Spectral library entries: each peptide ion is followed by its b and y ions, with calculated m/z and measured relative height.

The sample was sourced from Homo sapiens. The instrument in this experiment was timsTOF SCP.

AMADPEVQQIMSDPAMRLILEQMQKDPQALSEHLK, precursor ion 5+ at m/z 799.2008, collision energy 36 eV
[307.169:503] y5^2
[389.149:3687] b4
[486.202:1620] b5
[511.785:10000] y9^2
[526.298:3240] y4
[613.330:4580] y5
[615.244:5195] b6
[714.313:4133] b7
[726.414:3574] y6
[762.896:6255] y13^2
[797.452:3127] y7
[842.371:4580] b8
[891.446:4749] y15^2
[925.510:1285] y8
[947.988:3574] y16^2
[970.430:3630] b9
[1022.563:3240] y9
[1083.514:4749] b10
[1137.590:2458] y10

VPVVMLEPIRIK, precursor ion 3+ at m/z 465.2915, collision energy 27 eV
[296.197:7588] b3
[313.721:10000] y5^2
[416.298:5981] y3
[526.306:6787] b5
[626.435:9106] y5
[755.477:7500] y6

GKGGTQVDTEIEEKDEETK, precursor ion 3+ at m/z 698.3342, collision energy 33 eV
[401.214:5864] b5
[529.273:4973] b6
[560.772:5361] y9^2
[621.273:4189] y5
[675.817:10000] y11^2
[743.368:4246] b8
[923.421:5083] b17^2
[954.439:4580] y17^2
[973.458:5029] b10

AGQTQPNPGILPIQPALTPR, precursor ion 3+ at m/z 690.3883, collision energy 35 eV
[272.172:5493] y2
[373.219:986] y3
[486.231:4084] b5
[486.303:3992] y4
[496.798:5210] y9^2
[553.340:3662] y10^2
[557.341:2676] y5
[583.283:2629] b6
[654.393:10000] y6
[686.919:6387] y13^2
[697.326:3193] b7
[782.452:6055] y7
[792.467:4929] y15^2
[964.485:2253] b10
[992.589:2534] y9

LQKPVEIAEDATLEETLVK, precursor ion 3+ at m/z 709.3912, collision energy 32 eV
[242.150:5952] b2
[359.265:3313] y3
[370.245:7793] b3
[416.245:8345] y7^2
[440.269:8159] b8^2
[460.313:4846] y4
[466.769:7056] y8^2
[504.790:8896] b9^2
[562.303:8159] b10^2
[566.366:5029] b5
[589.356:4663] y5
[597.822:9756] b11^2
[624.322:6382] y11^2
[648.346:2576] b12^2
[659.840:8525] y12^2
[695.409:3557] b6
[718.398:10000] y6
[808.493:7056] b7
[831.482:4233] y7
[878.964:5703] y16^2
[879.530:6440] b8
[884.454:4355] b16^2
[932.530:6504] y8
[940.996:5522] b17^2
[943.012:3804] y17^2
[1003.567:2883] y9
[1008.572:3435] b9
[1118.594:3005] y10
[1123.599:3621] b10
[1194.636:5400] b11
[1247.637:2332] y11

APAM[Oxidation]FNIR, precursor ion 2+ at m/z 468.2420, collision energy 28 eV
[387.170:10000] b4
[402.246:6050] y3
[534.238:4131] b5
[549.314:4851] y4
[648.281:5688] b6
[696.350:4131] y5
[767.387:4551] y6
[864.440:3713] y7

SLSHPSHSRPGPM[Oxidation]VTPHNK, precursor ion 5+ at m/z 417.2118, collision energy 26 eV
[261.156:6318] y2
[398.215:10000] y3
[495.249:5889] b9^2
[495.267:7241] y4
[596.315:6074] y5
[668.843:8345] y12^2
[695.383:5151] y6

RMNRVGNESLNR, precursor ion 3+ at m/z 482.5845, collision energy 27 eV
[279.650:7847] b4^2
[288.149:5903] b2
[289.162:5000] y2
[402.246:4443] y3
[414.716:7290] b7^2
[479.238:6040] b8^2
[489.278:5762] y4
[522.754:7710] b9^2
[579.296:8262] b10^2
[579.802:10000] y10^2
[618.321:3125] y5
[636.317:7988] b11^2
[645.323:5210] y11^2
[657.361:5068] b5
[789.385:6250] y7
[888.453:5415] y8